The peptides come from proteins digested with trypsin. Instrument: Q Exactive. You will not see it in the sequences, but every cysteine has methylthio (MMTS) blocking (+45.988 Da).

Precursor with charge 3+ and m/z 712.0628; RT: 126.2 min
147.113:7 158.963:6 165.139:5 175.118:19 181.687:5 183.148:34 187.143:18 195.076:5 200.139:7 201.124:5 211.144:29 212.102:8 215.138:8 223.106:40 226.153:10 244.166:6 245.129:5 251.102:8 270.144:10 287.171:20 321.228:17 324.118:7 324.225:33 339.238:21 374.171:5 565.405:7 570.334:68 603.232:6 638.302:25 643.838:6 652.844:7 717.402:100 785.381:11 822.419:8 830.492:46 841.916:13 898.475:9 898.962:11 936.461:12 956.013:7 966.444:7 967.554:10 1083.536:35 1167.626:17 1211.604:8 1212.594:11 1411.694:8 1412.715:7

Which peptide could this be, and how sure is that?
KPILISAAEEDHIFPANLR
Chance of being right: 99%

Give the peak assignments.
175.118 y1 | 183.148 int PI-CO | 201.124 int IS | 211.144 int PI | 226.153 b2 | 245.129 int FP | 321.228 b3-H2O | 324.225 int PIL | 339.238 b3 | 565.405 b5 | 570.334 y5 | 643.838 b12-H2O(2+) | 652.844 b12(2+) | 717.402 y6 | 785.381 y14(2+) | 830.492 y7 | 841.916 y15(2+) | 898.475 y16(2+) | 967.554 y8 | 1167.626 b11 | 1211.604 y10 | 1411.694 y12

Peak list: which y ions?
y1, y5, y6, y7, y8, y10, y12, y14, y15 and y16.